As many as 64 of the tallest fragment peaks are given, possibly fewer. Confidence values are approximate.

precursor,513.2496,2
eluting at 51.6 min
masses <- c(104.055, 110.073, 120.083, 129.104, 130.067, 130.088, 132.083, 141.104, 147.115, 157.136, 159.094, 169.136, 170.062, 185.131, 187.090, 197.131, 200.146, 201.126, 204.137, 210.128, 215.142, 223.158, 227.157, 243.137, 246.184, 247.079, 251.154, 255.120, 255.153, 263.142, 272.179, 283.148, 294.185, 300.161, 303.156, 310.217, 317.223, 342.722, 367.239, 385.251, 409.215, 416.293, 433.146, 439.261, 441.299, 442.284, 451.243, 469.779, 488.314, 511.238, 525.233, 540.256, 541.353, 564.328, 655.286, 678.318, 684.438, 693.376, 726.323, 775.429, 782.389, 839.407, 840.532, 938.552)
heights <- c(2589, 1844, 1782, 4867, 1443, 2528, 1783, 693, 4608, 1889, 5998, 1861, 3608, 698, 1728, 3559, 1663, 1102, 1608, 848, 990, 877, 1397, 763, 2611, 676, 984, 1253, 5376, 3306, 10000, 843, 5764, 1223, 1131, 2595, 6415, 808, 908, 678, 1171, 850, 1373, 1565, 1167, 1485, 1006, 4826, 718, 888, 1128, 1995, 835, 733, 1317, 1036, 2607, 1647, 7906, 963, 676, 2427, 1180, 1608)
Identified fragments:
104.055,immonium M
120.083,immonium F
129.104,y1-H2O
130.088,y1-NH3
147.115,y1
159.094,immonium W
272.179,a2
294.185,y2
300.161,internal IAD
409.215,y3
433.146,internal ADMD
540.256,y4
655.286,y5
726.323,y6
839.407,y7
Plausible peptides:
1. WIADMDFK (99%)
Precursor error: +15.4 ppm
Bonds covered: 7 of 7
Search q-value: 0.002
Observed mass: 1024.485 Da
Peptide ends: one end was not made by the enzyme
Order not shown by the fragments: none

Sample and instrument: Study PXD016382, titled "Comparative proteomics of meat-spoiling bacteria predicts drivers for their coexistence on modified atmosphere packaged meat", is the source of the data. Experimental condition: material: bacterial cells; medium: meat simulation medium; time: exponential growth phase. The proteins had been digested by trypsin. Instrument: Q Exactive HF-X (fragmentation by HCD).